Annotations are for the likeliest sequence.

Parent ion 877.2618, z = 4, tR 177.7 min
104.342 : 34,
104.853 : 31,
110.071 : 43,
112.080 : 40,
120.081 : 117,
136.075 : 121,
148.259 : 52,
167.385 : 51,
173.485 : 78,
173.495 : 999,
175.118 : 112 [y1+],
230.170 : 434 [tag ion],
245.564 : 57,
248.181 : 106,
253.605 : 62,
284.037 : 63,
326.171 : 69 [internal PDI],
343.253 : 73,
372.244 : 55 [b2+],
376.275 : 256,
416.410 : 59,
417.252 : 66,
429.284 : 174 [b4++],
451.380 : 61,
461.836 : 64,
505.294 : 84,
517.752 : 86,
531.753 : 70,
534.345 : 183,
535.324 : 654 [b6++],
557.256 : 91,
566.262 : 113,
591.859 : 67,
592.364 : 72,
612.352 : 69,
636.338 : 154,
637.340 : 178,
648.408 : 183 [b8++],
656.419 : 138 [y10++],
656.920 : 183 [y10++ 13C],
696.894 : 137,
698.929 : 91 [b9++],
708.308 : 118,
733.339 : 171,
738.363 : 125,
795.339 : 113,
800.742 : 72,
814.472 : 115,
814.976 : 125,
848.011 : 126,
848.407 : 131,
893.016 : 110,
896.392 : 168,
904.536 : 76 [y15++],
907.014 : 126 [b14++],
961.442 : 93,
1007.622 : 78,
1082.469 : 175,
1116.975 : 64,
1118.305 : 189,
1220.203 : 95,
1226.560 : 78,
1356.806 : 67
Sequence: [+229.1629]-AAQK[+229.1629]PDILTTGSGNPIGDK[+229.1629]LNILTAGPR
P(correct): 90%
Mods: a TMT 6/10/11-plex tag on the N-terminus, a TMT 6/10/11-plex tag on K4 and a TMT 6/10/11-plex tag on K19; Chemical formula: C146[13C]12H268N39[15N]3O46; Monoisotopic mass: 3505.0237 Da; Explained intensity: 28%; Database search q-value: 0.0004

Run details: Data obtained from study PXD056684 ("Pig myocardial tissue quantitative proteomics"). Biological source: Sus scrofa domesticus. Proteins were subjected to digestion with trypsin. Run on Orbitrap Fusion, fragmented with HCD.